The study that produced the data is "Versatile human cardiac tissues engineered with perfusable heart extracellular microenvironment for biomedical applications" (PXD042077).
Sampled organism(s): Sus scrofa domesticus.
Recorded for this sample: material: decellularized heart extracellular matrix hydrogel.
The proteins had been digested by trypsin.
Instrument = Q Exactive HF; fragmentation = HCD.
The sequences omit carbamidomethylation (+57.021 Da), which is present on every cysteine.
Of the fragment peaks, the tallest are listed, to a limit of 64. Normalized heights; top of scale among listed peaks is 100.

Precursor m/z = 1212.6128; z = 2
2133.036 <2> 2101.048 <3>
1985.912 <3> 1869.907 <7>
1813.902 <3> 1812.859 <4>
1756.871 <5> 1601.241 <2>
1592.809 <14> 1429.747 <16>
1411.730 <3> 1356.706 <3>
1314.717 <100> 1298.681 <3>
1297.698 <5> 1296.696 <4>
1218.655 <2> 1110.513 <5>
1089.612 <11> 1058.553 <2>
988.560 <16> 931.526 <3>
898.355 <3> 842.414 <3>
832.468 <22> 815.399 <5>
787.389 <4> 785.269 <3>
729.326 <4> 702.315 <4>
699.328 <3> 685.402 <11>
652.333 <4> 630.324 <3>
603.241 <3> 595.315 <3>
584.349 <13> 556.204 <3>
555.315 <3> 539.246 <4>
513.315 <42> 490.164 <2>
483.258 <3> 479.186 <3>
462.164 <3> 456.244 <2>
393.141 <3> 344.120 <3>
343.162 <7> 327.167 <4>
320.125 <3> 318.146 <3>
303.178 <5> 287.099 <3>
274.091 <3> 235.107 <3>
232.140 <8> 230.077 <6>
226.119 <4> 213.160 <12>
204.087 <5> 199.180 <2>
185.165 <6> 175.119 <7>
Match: VLLNDGGYYDPQTGVFTAPLAGR (0.99)
Chemical formula: C110H166N28O34
Precursor error: -0.4 ppm
Cleavages seen: 14 of 22
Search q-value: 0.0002
Protein match: EMILIN-1 (EMILIN1, A0A5G2QCU4)
Organism: Sus scrofa
Neutral mass: 2423.211 Da
Stretches of unproven order: V1-L2, L3-D5, G6-Y8, P11-Q12, G14-V15, P19-L20
Interpreted peaks: y1 175.119, y2 232.140, y3 303.178, y5 513.315, y6 584.349, y7 685.402, y8 832.468, y10 988.560, y11 1089.612, y13 1314.717, y14 1429.747, y15 1592.809, y18 1869.907, b2 213.160, b5 555.315, b10 1110.513, y13-NH3 1297.698, y14-H2O 1411.730, b6-NH3 595.315, b7-NH3 652.333, b8-NH3 815.399, a2 185.165, int. PQ 226.119, int. ND 230.077, int. NDG 287.099, int. PQT 327.167, int. LND 343.162, int. NDGG 344.120, int. DGGY 393.141, int. LLND 456.244, int. PQTGV 483.258, int. PQTGVF 630.324